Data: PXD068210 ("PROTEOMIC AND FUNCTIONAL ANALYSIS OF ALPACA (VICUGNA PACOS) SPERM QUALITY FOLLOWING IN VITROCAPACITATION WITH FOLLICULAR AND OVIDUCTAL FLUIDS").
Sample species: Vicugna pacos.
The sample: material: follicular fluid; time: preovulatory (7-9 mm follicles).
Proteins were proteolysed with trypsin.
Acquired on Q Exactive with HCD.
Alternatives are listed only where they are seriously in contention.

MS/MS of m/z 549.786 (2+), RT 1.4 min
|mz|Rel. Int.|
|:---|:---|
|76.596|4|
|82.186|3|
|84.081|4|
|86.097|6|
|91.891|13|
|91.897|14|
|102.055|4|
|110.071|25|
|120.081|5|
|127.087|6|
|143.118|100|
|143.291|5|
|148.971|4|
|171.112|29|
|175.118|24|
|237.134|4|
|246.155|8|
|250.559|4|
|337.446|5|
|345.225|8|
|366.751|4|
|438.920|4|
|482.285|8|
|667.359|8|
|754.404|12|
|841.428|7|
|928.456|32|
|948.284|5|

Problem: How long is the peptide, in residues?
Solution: 11 residues.

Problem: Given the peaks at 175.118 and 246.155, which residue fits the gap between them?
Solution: That is a gap of 71.037, so it matches alanine (A) (residue mass 71.037).

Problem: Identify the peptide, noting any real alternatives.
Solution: AVSSSGQHVAR (secure)

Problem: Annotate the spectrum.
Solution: 110.071 [immonium H], 143.118 [a2], 171.112 [b2], 175.118 [y1], 237.134 [internal HV], 246.155 [y2], 345.225 [y3], 482.285 [y4], 667.359 [y6], 754.404 [y7], 841.428 [y8], 928.456 [y9]

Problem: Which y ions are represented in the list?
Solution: y1, y2, y3, y4, y6, y7, y8 and y9.

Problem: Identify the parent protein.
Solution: Basement membrane-specific heparan sulfate proteoglycan core protein isoform X1 (HSPG2, A0ABM5EDP3), residues 1952 to 1962.

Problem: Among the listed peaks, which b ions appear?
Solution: b2.

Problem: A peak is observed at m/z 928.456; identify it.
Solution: m/z 928.456 = y9; the last 9 residues (SSSGQHVAR), charge 1+.